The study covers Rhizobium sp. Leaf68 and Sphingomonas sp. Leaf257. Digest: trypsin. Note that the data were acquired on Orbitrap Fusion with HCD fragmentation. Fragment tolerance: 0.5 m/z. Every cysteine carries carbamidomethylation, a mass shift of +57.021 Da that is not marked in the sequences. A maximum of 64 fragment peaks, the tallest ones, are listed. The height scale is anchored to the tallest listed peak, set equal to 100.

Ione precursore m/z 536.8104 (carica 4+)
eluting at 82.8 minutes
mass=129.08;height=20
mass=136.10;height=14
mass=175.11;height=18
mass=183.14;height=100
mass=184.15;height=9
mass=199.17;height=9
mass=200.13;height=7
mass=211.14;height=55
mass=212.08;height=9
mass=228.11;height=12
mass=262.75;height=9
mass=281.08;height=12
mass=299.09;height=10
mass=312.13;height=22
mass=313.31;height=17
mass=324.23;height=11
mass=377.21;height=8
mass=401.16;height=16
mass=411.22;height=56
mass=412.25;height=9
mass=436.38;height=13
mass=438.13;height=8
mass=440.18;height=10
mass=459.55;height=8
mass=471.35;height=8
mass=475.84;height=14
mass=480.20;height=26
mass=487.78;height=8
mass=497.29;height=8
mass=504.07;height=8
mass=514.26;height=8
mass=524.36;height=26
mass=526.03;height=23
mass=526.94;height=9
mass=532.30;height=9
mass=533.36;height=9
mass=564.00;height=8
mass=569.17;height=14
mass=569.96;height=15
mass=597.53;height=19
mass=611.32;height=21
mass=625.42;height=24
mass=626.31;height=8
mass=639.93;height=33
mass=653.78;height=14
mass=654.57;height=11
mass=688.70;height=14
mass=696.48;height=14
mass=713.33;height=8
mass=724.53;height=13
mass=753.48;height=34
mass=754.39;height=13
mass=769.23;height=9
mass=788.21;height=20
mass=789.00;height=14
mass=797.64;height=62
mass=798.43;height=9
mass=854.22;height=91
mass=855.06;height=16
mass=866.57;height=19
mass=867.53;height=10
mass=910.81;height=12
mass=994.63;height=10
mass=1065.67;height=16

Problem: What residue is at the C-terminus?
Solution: R, arginine.

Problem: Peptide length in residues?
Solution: 21 residues long.

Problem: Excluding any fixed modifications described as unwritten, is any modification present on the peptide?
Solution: Modifications to report: none.

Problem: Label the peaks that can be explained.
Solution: 175.11 y1+; 312.13 y2+; 411.22 y3+; 524.36 y4+; 262.75 y4++; 625.42 y5+; 696.48 y6+; 753.48 y7+; 377.21 y7++; 866.57 y8+; 994.63 y9+; 1065.67 y10+; 597.53 y11++; 769.23 y14++; 797.64 y15++; 854.22 y16++; 569.96 y16+++; 910.81 y17++; 129.08 b2+; 228.11 b3+; 639.93 b13++; 412.25 y3+ isotope; 626.31 y5+ isotope; 754.39 y7+ isotope

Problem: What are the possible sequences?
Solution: AGVPIIGDDIKAQLGATIVHR
Probability: 0.99

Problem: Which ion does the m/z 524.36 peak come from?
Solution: The peak at m/z 524.36 belongs to y4+, i.e. the last 4 residues (IVHR), charge 1+.

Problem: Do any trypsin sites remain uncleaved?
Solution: 1 skipped, after K11.

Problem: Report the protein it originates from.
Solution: Inositol-3-phosphate synthase (HKX05_19245, A0A147HSE4, Sphingomonas sanguinis), residues 184 to 204 (other genes whose proteins hold it: 2).